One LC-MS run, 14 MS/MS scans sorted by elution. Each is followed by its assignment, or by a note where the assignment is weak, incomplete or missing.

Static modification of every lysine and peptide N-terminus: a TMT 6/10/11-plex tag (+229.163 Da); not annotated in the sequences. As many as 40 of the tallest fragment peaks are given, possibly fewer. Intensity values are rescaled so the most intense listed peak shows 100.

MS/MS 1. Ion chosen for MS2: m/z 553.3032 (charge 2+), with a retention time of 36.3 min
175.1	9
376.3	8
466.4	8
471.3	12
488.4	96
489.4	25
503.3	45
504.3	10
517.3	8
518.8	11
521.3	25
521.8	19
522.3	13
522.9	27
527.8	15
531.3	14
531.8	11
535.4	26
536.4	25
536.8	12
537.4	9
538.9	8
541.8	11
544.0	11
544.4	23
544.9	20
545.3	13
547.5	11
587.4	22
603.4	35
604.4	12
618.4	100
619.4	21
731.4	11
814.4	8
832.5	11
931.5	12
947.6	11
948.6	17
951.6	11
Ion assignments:
  175.1 y1
  466.4 b7++
  471.3 y4-NH3
  488.4 y4
  489.4 y4 iso1
  503.3 b3
  504.3 b3 iso1
  544.4 p-H2O++
  603.4 y5
  604.4 y5 iso1
  618.4 b4
  619.4 b4 iso1
  731.4 b5
  814.4 b6-H2O
  832.5 b6
  931.5 b7
Hits:
#1 GTDN[+0.9840]ITVR (0.99)
Modifications: deamidation on N4
Share of listed intensity explained: 55%
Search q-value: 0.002
Taxon: Mus musculus

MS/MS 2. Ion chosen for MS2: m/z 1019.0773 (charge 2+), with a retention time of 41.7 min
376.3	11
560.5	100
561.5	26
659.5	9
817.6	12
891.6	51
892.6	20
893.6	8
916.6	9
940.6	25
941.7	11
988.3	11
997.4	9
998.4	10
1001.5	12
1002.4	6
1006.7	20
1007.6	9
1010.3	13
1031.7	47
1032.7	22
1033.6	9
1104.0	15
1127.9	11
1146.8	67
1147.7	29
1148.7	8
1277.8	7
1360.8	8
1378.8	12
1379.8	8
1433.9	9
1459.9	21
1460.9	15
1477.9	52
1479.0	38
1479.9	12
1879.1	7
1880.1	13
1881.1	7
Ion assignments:
  376.3 y1
  560.5 y3
  561.5 y3 iso1
  659.5 y4
  817.6 b3
  891.6 y6
  892.6 y6 iso1
  916.6 b4
  1006.7 y7
  1007.6 y7 iso1
  1010.3 p-H2O++
  1031.7 b5
  1032.7 b5 iso1
  1146.8 b6
  1147.7 b6 iso1
  1277.8 b7
  1360.8 b8-H2O
  1378.8 b8
  1379.8 b8 iso1
  1459.9 b9-H2O
  1460.9 b9-H2O iso1
  1477.9 b9
  1479.0 b9 iso1
Hits:
#1 TKEVDN[+0.9840]MTVPSK (0.99)
Modifications: deamidation on N6
Share of listed intensity explained: 77%
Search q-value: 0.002

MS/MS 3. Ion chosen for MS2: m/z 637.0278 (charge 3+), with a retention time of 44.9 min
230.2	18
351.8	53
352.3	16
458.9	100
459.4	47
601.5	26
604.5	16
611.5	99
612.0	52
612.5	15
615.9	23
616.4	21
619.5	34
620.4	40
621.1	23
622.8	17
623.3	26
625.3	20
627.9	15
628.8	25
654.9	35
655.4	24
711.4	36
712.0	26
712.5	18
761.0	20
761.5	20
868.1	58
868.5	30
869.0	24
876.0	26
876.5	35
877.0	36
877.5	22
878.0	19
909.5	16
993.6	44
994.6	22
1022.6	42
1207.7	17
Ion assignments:
  351.8 b2++
  458.9 b4++
  601.5 y5
  604.5 y10++
  654.9 b7++
  711.4 b8++
  761.0 b9++
  868.1 b11++
  993.6 y8
  994.6 y8 iso1
  1207.7 y10
Hits:
#1 KDVN[+0.9840]YTQIVVDR (0.98)
Modifications: deamidation on N4
Share of listed intensity explained: 34%
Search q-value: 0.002
Taxon: Mus musculus

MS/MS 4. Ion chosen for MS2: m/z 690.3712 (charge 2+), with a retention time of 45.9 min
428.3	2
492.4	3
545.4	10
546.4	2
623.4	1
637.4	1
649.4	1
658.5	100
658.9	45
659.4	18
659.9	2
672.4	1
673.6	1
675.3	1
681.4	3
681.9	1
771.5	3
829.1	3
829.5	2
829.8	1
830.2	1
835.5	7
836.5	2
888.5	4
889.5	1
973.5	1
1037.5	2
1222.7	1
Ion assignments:
  492.4 y4
  545.4 b3
  546.4 b3 iso1
  658.5 b4
  681.4 p-H2O++
  835.5 y7
  836.5 y7 iso1
  888.5 b6
  889.5 b6 iso1
Hits:
#1 LSN[+0.9840]LTEGM[+15.9949]LR (0.45)

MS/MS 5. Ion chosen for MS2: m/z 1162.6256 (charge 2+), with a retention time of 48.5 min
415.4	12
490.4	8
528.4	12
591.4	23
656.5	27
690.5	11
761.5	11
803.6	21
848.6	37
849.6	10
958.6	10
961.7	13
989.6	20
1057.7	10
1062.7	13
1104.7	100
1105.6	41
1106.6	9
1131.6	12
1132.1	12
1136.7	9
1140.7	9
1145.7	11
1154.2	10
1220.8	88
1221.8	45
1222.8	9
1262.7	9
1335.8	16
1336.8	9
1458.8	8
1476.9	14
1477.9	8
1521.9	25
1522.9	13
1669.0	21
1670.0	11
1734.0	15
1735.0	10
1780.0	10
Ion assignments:
  415.4 b2
  490.4 y2
  528.4 b3
  591.4 y3
  656.5 b4
  690.5 y4
  761.5 y5
  803.6 b5
  848.6 y6
  849.6 y6 iso1
  961.7 y7
  989.6 b7
  1062.7 y8
  1104.7 b8
  1105.6 b8 iso1
  1145.7 y9-H2O
  1220.8 y10
  1221.8 y10 iso1
  1262.7 b10
  1335.8 y11
  1336.8 y11 iso1
  1458.8 b12-H2O
  1476.9 b12
  1477.9 b12 iso1
  1521.9 y13
  1522.9 y13 iso1
  1669.0 y14
  1670.0 y14 iso1
  1734.0 b15
  1735.0 b15 iso1
  1780.0 y15-NH3
Hits:
#1 ANIQFGEN[+0.9840]GTTISAVTNK (0.99)
Modifications: deamidation on N8
Share of listed intensity explained: 88%
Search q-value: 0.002
Taxon: Mus musculus

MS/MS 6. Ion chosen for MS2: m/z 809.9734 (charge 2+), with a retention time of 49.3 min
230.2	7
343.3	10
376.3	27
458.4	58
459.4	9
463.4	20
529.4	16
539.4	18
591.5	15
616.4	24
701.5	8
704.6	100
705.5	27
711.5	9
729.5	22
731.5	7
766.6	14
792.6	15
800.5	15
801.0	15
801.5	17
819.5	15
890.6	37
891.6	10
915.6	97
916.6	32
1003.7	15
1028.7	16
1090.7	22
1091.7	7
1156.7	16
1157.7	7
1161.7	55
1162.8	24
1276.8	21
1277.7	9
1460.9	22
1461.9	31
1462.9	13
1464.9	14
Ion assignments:
  343.3 b1
  376.3 y1
  458.4 b2
  459.4 b2 iso1
  463.4 y2
  529.4 b3
  591.5 y3
  616.4 b4
  701.5 a5
  704.6 y4
  705.5 y4 iso1
  711.5 b5-H2O
  729.5 b5
  800.5 b6
  801.0 p-H2O++
  819.5 y5
  890.6 y6
  891.6 y6 iso1
  915.6 b7
  916.6 b7 iso1
  1003.7 y7
  1028.7 b8
  1090.7 y8
  1091.7 y8 iso1
  1156.7 b9
  1157.7 b9 iso1
  1161.7 y9
  1162.8 y9 iso1
  1276.8 y10
  1277.7 y10 iso1
Hits:
#1 LN[+0.9840]ASIADLQSK (0.99)
Modifications: deamidation on N2
Share of listed intensity explained: 83%
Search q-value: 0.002

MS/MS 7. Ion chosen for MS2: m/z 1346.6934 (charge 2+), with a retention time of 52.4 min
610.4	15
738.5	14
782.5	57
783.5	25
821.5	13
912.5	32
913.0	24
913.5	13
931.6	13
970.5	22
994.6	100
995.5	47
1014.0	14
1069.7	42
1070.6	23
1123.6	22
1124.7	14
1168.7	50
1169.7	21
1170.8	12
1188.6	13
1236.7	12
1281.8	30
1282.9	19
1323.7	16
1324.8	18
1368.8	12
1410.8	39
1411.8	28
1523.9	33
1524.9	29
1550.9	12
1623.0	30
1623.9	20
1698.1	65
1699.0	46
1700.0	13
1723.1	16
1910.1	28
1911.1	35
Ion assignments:
  610.4 b4
  738.5 b5
  782.5 y6
  783.5 y6 iso1
  821.5 b6-H2O
  970.5 b7
  994.6 y8
  995.5 y8 iso1
  1069.7 b8
  1070.6 b8 iso1
  1123.6 y9
  1124.7 y9 iso1
  1168.7 b9
  1169.7 b9 iso1
  1236.7 y10
  1281.8 b10
  1282.9 b10 iso1
  1323.7 y11
  1368.8 b11
  1410.8 y12
  1411.8 y12 iso1
  1523.9 y13
  1524.9 y13 iso1
  1550.9 b13-H2O
  1623.0 y14
  1623.9 y14 iso1
  1698.1 b14
  1699.0 b14 iso1
  1910.1 b16
  1911.1 b16 iso1
Hits:
#1 SHGVQTMVVLSSLEPN[+0.9840]TTYEIR as its M+1 isotope (0.90)
Modifications: deamidation on N16
Share of listed intensity explained: 84%
Taxon: Mus musculus

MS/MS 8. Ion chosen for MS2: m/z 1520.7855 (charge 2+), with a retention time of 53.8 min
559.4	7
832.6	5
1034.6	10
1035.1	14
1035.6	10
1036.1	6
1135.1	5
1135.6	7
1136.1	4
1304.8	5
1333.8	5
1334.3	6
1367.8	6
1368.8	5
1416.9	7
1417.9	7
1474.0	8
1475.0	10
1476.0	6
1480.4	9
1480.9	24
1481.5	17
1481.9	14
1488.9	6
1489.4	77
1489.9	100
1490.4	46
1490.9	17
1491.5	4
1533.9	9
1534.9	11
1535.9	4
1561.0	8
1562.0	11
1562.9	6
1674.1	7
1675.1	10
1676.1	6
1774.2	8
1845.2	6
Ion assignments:
  559.4 b3
  832.6 y5
  1367.8 b10
  1368.8 b10 iso1
  1416.9 y10
  1417.9 y10 iso1
  1474.0 y11
  1480.9 b11
  1561.0 y12
  1674.1 y13
Hits:
#1 VDDEM[+15.9949]PQHAVLSGPNLFINNLN[+0.9840]K (0.30)
#2 VDDEM[+15.9949]PQHAVLSGPNLFINN[+0.9840]LNK (0.25)
#3 VDDEM[+15.9949]PQHAVLSGPNLFIN[+0.9840]NLNK (0.20)
The peaks do not settle the modification site.

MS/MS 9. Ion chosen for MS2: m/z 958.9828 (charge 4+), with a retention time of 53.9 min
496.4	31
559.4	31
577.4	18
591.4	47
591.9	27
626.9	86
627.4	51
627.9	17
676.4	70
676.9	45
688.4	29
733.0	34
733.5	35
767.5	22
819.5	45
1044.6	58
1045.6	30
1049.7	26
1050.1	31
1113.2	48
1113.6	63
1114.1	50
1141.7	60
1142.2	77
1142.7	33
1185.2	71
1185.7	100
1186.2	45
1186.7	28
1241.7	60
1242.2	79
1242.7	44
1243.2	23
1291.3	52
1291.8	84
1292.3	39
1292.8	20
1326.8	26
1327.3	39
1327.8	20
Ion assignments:
  496.4 y4
  559.4 b3
  591.4 b8++
  626.9 b9++
  676.4 b10++
  688.4 b4
  733.0 b11++
  767.5 b12-H2O++
  819.5 b5
  1044.6 b7
  1045.6 b7 iso1
  1049.7 y26+++
  1113.2 y17++
  1141.7 y18++
  1185.2 y19++
  1241.7 y20++
  1291.3 y21++
  1326.8 y22++
Hits:
#1 VDDEMPQHAVLSGPN[+0.9840]LFINNLNKTDN[+0.9840]GTYR (0.20)
#2 VDDEMPQHAVLSGPNLFIN[+0.9840]NLNKTDN[+0.9840]GTYR (0.20)
#3 VDDEMPQHAVLSGPNLFINN[+0.9840]LNKTDN[+0.9840]GTYR (0.15)
#4 VDDEMPQHAVLSGPNLFINNLN[+0.9840]KTDN[+0.9840]GTYR (0.10)
The peaks do not settle the modification site.

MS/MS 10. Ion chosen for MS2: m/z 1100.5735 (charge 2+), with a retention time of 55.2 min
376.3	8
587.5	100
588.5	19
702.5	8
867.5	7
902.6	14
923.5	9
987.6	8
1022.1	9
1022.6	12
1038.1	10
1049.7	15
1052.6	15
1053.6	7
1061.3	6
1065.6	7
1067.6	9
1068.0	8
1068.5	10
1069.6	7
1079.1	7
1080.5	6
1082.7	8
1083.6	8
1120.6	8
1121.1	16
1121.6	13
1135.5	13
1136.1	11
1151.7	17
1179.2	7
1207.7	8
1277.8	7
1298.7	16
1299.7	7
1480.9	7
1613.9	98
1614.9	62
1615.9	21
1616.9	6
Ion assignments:
  376.3 y1
  587.5 y3
  588.5 y3 iso1
  702.5 y4
  902.6 y6
  923.5 b7
  1049.7 y7
  1052.6 b8
  1053.6 b8 iso1
  1151.7 b9
  1277.8 y9
  1298.7 b10
  1299.7 b10 iso1
  1480.9 b12-H2O
  1613.9 b13
  1614.9 b13 iso1
Hits:
#1 N[+0.9840]STFGSVEVFSLDPNK (0.85)
Modifications: deamidation on N1
Share of listed intensity explained: 65%
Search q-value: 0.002
Taxon: Mus musculus

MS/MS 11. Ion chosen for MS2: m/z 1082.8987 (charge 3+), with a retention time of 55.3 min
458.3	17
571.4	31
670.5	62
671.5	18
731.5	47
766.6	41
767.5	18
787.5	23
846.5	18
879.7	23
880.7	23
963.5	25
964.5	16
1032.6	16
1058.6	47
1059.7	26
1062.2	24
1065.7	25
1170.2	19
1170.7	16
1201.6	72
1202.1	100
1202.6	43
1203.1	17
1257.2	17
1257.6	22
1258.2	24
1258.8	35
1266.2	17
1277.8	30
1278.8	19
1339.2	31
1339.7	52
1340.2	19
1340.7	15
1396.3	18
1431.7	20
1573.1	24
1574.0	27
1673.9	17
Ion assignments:
  731.5 b5
  766.6 y4
  767.5 y4 iso1
  879.7 y5
  963.5 b7
  964.5 b7 iso1
  1058.6 b17++ or b8-H2O
  1258.2 y19++
  1277.8 y8
  1278.8 y8 iso1
  1431.7 b11
  1573.1 y11
  1574.0 y11 iso1
  1673.9 b13
Hits:
#1 ESGLN[+0.9840]MTLPEENQPVVFNHIYNIK as its M+1 isotope (0.50)
#2 ESGLN[+0.9840]MTLPEENQPVVFN[+0.9840]HIYNIK (0.10)
#3 ESGLN[+0.9840]MTLPEENQPVVFNHIYN[+0.9840]IK (0.10)

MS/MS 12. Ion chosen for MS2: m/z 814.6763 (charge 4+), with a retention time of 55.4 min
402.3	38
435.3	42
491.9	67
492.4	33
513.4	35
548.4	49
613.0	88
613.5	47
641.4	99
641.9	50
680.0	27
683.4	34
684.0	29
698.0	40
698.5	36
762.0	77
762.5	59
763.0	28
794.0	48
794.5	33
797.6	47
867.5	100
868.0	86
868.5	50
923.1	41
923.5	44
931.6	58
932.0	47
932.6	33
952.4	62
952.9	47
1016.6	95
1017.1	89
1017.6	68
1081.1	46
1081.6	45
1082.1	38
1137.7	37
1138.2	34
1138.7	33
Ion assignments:
  402.3 b2
  435.3 b6++
  491.9 b7++
  513.4 y2
  548.4 b8++
  613.0 b9++
  641.4 b10++
  680.0 y10++
  698.0 b11++
  762.0 b12++
  794.0 y12++
  867.5 y13++
  931.6 y14++
  952.4 y23+++
  1016.6 y16++
  1081.1 y17++
  1137.7 y18++
Hits:
#1 GDTHTQILEGLQFN[+0.9840]LTQTSEADIHK (0.70)
#2 GDTHTQILEGLQFNLTQ[+0.9840]TSEADIHK (0.10)
The peaks do not settle the modification site.

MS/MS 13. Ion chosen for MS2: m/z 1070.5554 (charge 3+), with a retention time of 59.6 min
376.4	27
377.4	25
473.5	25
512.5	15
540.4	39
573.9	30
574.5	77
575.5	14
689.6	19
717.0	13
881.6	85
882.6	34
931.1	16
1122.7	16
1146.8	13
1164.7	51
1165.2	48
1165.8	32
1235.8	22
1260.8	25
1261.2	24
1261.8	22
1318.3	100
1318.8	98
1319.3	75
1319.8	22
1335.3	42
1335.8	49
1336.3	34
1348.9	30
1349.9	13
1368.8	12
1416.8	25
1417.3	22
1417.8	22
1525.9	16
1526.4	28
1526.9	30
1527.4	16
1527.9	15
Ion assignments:
  376.4 y1
  473.5 y2
  512.5 a2
  540.4 b2
  573.9 y8++
  574.5 y3
  575.5 y3 iso1
  689.6 y4
  881.6 b5
  882.6 b5 iso1
  1122.7 b7
  1146.8 y8
  1235.8 b8
  1260.8 y9
  1348.9 b9
  1349.9 b9 iso1
Hits:
#1 FYPEDLQLIWLENGNVSRN[+0.9840]DTPK as its M+2 isotope (0.70)
#2 FYPEDLQLIWLEN[+0.9840]GNVSRNDTPK as its M+2 isotope (0.05)

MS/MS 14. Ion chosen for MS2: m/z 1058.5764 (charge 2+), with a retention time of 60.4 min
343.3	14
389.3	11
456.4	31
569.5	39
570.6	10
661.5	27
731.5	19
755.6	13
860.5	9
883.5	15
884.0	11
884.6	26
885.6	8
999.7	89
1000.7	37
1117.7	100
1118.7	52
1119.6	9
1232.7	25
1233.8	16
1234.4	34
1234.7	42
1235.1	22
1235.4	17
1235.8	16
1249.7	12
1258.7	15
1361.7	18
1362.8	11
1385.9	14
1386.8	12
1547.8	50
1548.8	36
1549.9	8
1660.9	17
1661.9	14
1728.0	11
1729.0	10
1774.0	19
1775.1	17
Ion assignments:
  343.3 b1
  389.3 y3
  456.4 b2
  569.5 b3
  570.6 b3 iso1
  731.5 y6
  755.6 b4
  860.5 y7
  884.6 b5
  885.6 b5 iso1
  999.7 b6
  1000.7 b6 iso1
  1117.7 y10
  1118.7 y10 iso1
  1232.7 y11
  1233.8 y11 iso1
  1361.7 y12
  1362.8 y12 iso1
  1385.9 b10
  1386.8 b10 iso1
  1547.8 y13
  1548.8 y13 iso1
  1660.9 y14
  1661.9 y14 iso1
  1728.0 b13
  1729.0 b13 iso1
  1774.0 y15
  1775.1 y15 iso1
Hits:
#1 ILIWEDGSLEINN[+0.9840]ITR (0.85)
#2 ILIWEDGSLEIN[+0.9840]NITR (0.10)
The peaks do not settle the modification site.
Modifications: deamidation on N13
Share of listed intensity explained: 76%
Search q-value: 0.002
Taxon: Mus musculus

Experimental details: The sample was taken from Mus musculus. The study asks whether the schizophrenia-associated A391T variant of the manganese transporter SLC39A8 changes protein N-glycosylation in the brain, using homozygous knock-in mice compared with wild type. Cortex N-glycopeptides from several mice were enriched, TMT-labelled, pooled and fractionated by high-pH reversed phase. These runs are fractions of one multiplexed pool. Sample details: material: cerebral cortex; time: adult; extract: N-glycopeptides (HILIC and multi-lectin enrichment, PNGase F deglycosylated); fraction: 9. Protein digestion was performed with trypsin. MS instrument: Orbitrap Fusion Lumos | fragmentation: CID. Fragment masses are of low resolution, good to about 0.5 m/z.